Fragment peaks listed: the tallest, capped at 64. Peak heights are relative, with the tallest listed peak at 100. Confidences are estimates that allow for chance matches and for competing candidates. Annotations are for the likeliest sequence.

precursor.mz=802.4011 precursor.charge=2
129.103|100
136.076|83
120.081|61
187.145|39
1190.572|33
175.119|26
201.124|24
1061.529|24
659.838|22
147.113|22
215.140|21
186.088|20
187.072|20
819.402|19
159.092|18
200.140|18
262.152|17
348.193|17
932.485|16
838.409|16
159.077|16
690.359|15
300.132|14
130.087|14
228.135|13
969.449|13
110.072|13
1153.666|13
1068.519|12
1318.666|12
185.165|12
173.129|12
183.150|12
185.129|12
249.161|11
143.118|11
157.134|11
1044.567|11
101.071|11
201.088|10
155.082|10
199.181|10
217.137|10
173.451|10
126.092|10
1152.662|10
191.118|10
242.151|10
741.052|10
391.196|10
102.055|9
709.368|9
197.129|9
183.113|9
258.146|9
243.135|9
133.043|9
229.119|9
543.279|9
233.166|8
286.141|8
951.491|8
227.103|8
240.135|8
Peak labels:
y1: 175.119
y2: 262.152
y3: 391.196
y5: 690.359
y6: 819.402
y7: 932.485
y8: 1061.529
y9: 1190.572
y10: 1318.666
y10^2: 659.838
y11^2: 709.368
b2: 187.072
b3: 286.141
b5: 543.279
a2: 159.077
a3: 258.146
imm(E): 102.055
imm(W): 159.092
Proposed peptides:
#1 DAVKEEIEWIESR	99%
Modifications: none
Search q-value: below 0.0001
Precursor neutral mass: 1602.788 Da
Order not fixed by the main ion series: D1-A2, W9-I10

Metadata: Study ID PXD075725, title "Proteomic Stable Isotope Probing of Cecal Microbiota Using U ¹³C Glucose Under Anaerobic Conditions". Recorded for this sample: organism: mouse cecal microbiota; treatment: 100% U-13C glucose labelling; medium: deoxygenated M9 medium with 0.3 g/L sodium thioglycolate; setting: anaerobic incubation. Proteolysis: trypsin. How were the spectra acquired? On Orbitrap Fusion Lumos, using HCD.